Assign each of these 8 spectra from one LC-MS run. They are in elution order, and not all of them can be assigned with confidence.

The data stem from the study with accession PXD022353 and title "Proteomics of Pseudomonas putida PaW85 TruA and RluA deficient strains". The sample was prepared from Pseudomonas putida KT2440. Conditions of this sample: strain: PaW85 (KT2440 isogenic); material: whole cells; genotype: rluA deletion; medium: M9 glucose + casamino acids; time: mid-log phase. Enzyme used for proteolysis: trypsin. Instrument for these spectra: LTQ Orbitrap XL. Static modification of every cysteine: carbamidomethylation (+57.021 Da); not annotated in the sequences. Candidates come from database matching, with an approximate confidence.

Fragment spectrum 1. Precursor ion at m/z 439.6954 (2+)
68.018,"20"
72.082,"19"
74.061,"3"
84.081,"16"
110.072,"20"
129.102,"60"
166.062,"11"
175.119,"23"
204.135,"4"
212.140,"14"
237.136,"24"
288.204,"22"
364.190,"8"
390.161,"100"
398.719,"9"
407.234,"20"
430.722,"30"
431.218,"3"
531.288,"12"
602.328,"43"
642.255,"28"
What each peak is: 204.135 = y2 +GK, 642.255 = y5 +DCY, 390.161 = y6(2+) +H, 237.136 = b2 +VH, 129.102 = y1-18, 72.082 = immonium V, 84.081 = immonium K-17, 110.072 = immonium H
Best hit: VHDCYGK
Assignment confidence: 90%
Monoisotopic mass: 877.3752 Da | Mass error: +1.1 ppm | Protein match: CTP synthase (pyrG, Q88MG1) | Protein positions: 453-459 | Residues the ladder does not order: D3-Y5, G6-K7

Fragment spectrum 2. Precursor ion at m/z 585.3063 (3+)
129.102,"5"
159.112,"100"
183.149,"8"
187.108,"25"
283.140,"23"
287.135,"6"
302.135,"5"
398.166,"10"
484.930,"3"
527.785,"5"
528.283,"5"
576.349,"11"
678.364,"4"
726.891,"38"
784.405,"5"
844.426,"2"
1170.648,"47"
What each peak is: 1170.648 = y10, 678.364 = y12(2+) +GQ, 726.891 = y13(2+) +P, 484.930 = y13(3+), 784.405 = y14(2+) +D, 187.108 = b2 +SV, 302.135 = b3 +D, 129.102 = y1-18, 528.283 = y4-18, 159.112 = a2, 283.140 = int. PGQ, 398.166 = int. DPGQ
Best hit: SVDPGQPATLELNREK
Assignment confidence: 90%
Monoisotopic mass: 1752.9006 Da | Mass error: -2.0 ppm | Protein match: ATP-binding protein (PP_3988, Q88FU4) | Protein positions: 603-618 | Residues the ladder does not order: S1-V2, G5-Q6, P7-K16

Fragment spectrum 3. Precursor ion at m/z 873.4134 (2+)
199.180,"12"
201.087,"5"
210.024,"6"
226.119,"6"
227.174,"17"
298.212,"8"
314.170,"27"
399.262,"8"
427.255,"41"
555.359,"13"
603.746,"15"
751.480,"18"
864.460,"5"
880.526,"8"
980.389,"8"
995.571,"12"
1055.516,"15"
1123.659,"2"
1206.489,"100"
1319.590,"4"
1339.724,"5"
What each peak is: 980.389 = y9, 1206.489 = y11 +PE, 603.746 = y11(2+), 1319.590 = y12 +L, 227.174 = b2 +IL, 298.212 = b3 +A, 427.255 = b4 +E, 199.180 = a2, 399.262 = a4, 201.087 = int. AE, 314.170 = int. LAE
Best hit: ILAELPEGTADECAEK
Assignment confidence: 90%
Monoisotopic mass: 1744.8189 Da | Mass error: -3.8 ppm | Protein match: hydroxymethylpyrimidine kinase (thiD, Q88DP2) | Protein positions: 149-164 | Residues the ladder does not order: P6-E7, G8-K16
Likely interfering peptide: ATAYSEKDEPVPLGLR, 2+, precursor 873.46. Ions: 555.359 = y5, 751.480 = y7, 880.526 = y8, 1339.724 = y12

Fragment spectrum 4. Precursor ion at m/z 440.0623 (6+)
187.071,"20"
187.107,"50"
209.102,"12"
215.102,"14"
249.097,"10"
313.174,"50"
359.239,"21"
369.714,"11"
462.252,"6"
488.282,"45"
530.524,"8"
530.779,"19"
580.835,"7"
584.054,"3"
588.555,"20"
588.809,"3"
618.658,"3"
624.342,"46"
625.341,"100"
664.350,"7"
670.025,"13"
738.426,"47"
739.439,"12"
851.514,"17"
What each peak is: 359.239 = y3 +ALR, 488.282 = y4 +E, 625.341 = y5 +H, 313.174 = y5(2+), 738.426 = y6 +L, 369.714 = y6(2+), 851.514 = y7 +L, 580.835 = y10(2+) +ATH, 624.342 = y11(2+) +S, 462.252 = y12(3+) +H, 670.025 = y18(3+), 215.102 = b2 +VD, 187.107 = a2, 187.071 = int. DA, 209.102 = int. HA
Best hit: VDADVQHATSLNHSATHLLHEALR
Assignment confidence: 90%
Monoisotopic mass: 2634.3263 Da | Mass error: +1.5 ppm | Protein match: Alanine--tRNA ligase (alaS, Q88EI8) | Protein positions: 550-573 | Residues the ladder does not order: V1-D2, A3-Q6, H7-N12, A15-H17, A22-R24

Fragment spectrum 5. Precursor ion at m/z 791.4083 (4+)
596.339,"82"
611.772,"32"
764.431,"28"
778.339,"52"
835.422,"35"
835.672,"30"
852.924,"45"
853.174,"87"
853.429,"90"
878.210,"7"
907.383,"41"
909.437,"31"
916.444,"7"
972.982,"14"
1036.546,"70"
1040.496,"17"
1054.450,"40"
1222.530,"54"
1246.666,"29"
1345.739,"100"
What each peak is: 778.339 = y7, 907.383 = y8 +E, 1054.450 = y9 +F, 1222.530 = y11 +PA, 611.772 = y11(2+), 909.437 = y16(2+), 1036.546 = b11, 1246.666 = b13 +PL, 1345.739 = b14 +V, 596.339 = int. PKEQL
Best hit: GSVLVLHGASDPLVPKEQLPAFEDEMNAAK
Assignment confidence: 60%
Could also be: anything else 40%

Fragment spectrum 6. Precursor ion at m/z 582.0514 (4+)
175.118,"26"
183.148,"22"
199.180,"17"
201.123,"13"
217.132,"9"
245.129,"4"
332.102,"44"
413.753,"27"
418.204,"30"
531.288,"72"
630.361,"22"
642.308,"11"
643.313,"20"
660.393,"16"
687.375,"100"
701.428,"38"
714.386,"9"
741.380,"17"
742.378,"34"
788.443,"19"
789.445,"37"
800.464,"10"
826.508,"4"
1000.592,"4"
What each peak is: 175.118 = y1 +R, 418.204 = y3 +QD, 531.288 = y4 +L, 630.361 = y5 +V, 687.375 = y6 +G, 800.464 = y7 +L, 332.102 = b3 +CNG, 217.132 = int. PF-28, 245.129 = int. PF
Best hit: CNGMPELHKLTPFLGVLQDR
Assignment confidence: 90%
Monoisotopic mass: 2324.1769 Da | Mass error: -0.2 ppm | Protein match: Phosphogluconate dehydratase (edd, Q88P43) | Protein positions: 481-500 | Residues the ladder does not order: C1-G3, M4-F13, Q18-D19

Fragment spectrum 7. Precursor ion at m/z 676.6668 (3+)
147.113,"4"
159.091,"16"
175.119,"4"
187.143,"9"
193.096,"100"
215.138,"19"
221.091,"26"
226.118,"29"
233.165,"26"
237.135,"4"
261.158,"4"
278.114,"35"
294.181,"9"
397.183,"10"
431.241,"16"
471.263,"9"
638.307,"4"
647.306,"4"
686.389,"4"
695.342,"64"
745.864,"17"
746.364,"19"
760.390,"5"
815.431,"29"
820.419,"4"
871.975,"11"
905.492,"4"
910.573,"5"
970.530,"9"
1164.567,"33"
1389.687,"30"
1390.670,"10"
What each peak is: 147.113 = y1 +K, 294.181 = y2 +F, 431.241 = y3 +H, 905.492 = y7, 1164.567 = y10 +SGD, 1389.687 = y12 +PQ, 695.342 = y12(2+), 745.864 = y13(2+) +T, 221.091 = b2 +GY, 278.114 = b3 +G, 638.307 = y11-17(2+), 193.096 = a2, 187.143 = int. IT-28, 215.138 = int. IT, 226.118 = int. PQ, 233.165 = int. FI-28, 237.135 = int. VH, 261.158 = int. FI, 746.364 = y13(2+) 13C
Best hit: GYGFITPQSGDDLFVHFK
Assignment confidence: 99%
Monoisotopic mass: 2026.9789 Da | Mass error: -0.2 ppm | Protein match: Cold shock protein CapB (capB, Q88NV5) | Protein positions: 17-34 | Residues the ladder does not order: G1-Y2, F4-I5, P7-Q8, S9-D11, D12-V15

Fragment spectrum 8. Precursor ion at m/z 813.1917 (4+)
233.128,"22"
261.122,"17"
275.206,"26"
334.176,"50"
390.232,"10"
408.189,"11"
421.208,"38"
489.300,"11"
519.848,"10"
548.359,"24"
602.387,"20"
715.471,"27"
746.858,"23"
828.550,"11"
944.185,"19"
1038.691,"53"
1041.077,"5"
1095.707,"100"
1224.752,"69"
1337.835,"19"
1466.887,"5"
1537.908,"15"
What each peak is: 275.206 = y2 +KK, 390.232 = y3 +D, 489.300 = y4 +V, 602.387 = y5 +L, 715.471 = y6 +L, 828.550 = y7 +L, 1038.691 = y9 +PL, 519.848 = y9(2+), 1095.707 = y10 +G, 548.359 = y10(2+), 1224.752 = y11 +E, 1337.835 = y12 +L, 1466.887 = y13 +E, 1537.908 = y14 +A, 1041.077 = y19(2+), 334.176 = b3 +GYL, 421.208 = b4 +S, 233.128 = int. PY-28, 261.122 = int. PY, 408.189 = int. PYF
Best hit: GYLSPYFVNKPDTMVAELEGPLLLLVDKK
Assignment confidence: 99%
Monoisotopic mass: 3248.7407 Da | Mass error: -0.9 ppm | Protein match: Chaperonin GroEL (groEL, Q88N55) | Protein positions: 198-226 | Residues the ladder does not order: G1-L3, P5-K10, P11-V15, P21-L22